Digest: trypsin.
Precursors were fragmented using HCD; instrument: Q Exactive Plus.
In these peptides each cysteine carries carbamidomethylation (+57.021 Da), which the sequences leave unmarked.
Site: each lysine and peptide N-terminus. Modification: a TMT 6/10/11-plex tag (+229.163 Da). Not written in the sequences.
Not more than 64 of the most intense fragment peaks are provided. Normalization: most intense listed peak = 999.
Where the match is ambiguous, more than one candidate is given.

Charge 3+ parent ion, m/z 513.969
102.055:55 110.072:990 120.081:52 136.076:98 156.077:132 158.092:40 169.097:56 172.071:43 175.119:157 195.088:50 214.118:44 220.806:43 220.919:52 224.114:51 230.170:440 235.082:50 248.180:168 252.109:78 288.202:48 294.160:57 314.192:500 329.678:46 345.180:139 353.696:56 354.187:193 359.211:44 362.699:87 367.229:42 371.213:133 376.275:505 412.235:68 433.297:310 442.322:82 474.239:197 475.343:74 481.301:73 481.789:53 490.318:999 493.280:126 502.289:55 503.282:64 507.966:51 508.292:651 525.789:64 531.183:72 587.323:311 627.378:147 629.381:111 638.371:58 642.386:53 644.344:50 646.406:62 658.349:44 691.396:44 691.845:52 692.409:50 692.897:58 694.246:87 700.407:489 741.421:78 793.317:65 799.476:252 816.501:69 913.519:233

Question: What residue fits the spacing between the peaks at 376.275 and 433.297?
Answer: A residue mass of 57.021, that of glycine (G), matches the observed gap of 57.022.

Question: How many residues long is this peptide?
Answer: It contains 10 residues.

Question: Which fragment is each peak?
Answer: y(1) +K = 376.275, y(2) +G = 433.297, y(3) +G = 490.318, y(4) +H = 627.378, y(4)^2 = 314.192, y(5) +N = 741.421, y(5)^2 = 371.213, b(1) +E = 359.211, b(2) +D = 474.239, b(3) +L = 587.323, b(4) +L = 700.407, b(5) +V = 799.476, b(6) +N = 913.519, b(7)^2 +H = 525.789, y(5)-NH3^2 = 362.699, y(6)-NH3^2 = 412.235, parent-H2O^3 = 507.966, parent-NH3^3 = 508.292, int(HG) = 195.088, int(VN) = 214.118, int(NH-CO) = 224.114, int(NH) = 252.109, imm(E) = 102.055, imm(H) = 110.072, cleaved tag = 230.170

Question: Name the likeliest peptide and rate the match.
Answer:
  EDLLVNHGGK, probability 99%